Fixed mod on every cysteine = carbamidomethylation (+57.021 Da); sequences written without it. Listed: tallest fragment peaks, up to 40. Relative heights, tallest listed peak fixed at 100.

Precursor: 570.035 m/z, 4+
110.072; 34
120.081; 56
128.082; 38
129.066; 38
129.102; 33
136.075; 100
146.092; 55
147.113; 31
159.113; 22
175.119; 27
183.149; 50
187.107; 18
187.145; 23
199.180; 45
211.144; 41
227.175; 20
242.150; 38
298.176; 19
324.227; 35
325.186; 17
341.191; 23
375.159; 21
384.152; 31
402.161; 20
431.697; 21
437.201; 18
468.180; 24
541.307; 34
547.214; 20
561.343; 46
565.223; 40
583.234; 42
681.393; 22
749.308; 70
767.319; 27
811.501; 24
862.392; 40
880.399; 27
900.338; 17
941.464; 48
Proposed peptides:
  SEHNPDGYPLLIGEDVTVGHK (0.90)
Monoisotopic mass: 2276.1073 Da | Cleavages seen: 6 of 20 | Neutral mass: 2276.111 Da | Order taken from the database: S1-N4, P5-Y8, P9-I12, G13-V16, T17-V18, G19-H20
Fragment annotation:
110.072; 34 (immonium H)
120.081; 56 (n/a)
128.082; 38 (n/a)
129.066; 38 (n/a)
129.102; 33 (y1-H2O)
136.075; 100 (immonium Y)
146.092; 55 (n/a)
147.113; 31 (y1)
159.113; 22 (n/a)
175.119; 27 (n/a)
183.149; 50 (n/a)
187.107; 18 (n/a)
187.145; 23 (n/a)
199.180; 45 (n/a)
211.144; 41 (n/a)
227.175; 20 (n/a)
242.150; 38 (n/a)
298.176; 19 (n/a)
324.227; 35 (internal PLL)
325.186; 17 (n/a)
341.191; 23 (y3)
375.159; 21 (n/a)
384.152; 31 (internal NPDG)
402.161; 20 (n/a)
431.697; 21 (n/a)
437.201; 18 (n/a)
468.180; 24 (b4)
541.307; 34 (y5)
547.214; 20 (n/a)
561.343; 46 (n/a)
565.223; 40 (n/a)
583.234; 42 (n/a)
681.393; 22 (n/a)
749.308; 70 (n/a)
767.319; 27 (n/a)
811.501; 24 (n/a)
862.392; 40 (n/a)
880.399; 27 (n/a)
900.338; 17 (b8)
941.464; 48 (y9)

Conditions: The protease used was trypsin. MS2 spectra: HCD, acquired on Q Exactive.